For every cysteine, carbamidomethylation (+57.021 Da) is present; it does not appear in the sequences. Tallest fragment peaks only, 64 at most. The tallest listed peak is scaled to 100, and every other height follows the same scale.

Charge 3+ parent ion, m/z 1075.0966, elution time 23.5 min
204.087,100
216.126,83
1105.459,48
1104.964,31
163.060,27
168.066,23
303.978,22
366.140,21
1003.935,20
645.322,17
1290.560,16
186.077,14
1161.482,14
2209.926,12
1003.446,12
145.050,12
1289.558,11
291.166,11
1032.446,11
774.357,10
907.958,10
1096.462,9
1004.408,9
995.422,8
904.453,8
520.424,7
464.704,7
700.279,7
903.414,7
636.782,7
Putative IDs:
1. EN(+1216.42)GTDTVQEEEEGPAEGSK at M+1 (fairly confident, 90%)
Theoretical neutral mass: 3221.2625 Da; Explained intensity: 59%; Source protein: Hypoxia up-regulated protein 1 (HYOU1, A0A3Q1MJM1); Residues: 642-660; Neutral mass: 3222.268 Da (M+1 peak); Order taken from the database: E1-V7, G13-E16, G17-K19
Peak identities: 168.066 (oxonium HexNAc-2H2O), 186.077 (oxonium HexNAc-H2O), 204.087 (oxonium HexNAc), 291.166 (y3), 366.140 (oxonium HexHexNAc), 645.322 (y7), 700.279 (b7-NH3), 774.357 (y8), 903.414 (y9), 1003.446 (Y0²⁺), 1032.446 (y10), 1104.964 (Y1²⁺), 1105.459 (Y1²⁺+i), 1161.482 (y11), 1289.558 (y12), 1290.560 (y12+i)

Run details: Sampled organism(s): Bos taurus. Sample conditions: material: hypothalamic arcuate nucleus. Digestion: trypsin. Measured on Q Exactive HF (HCD).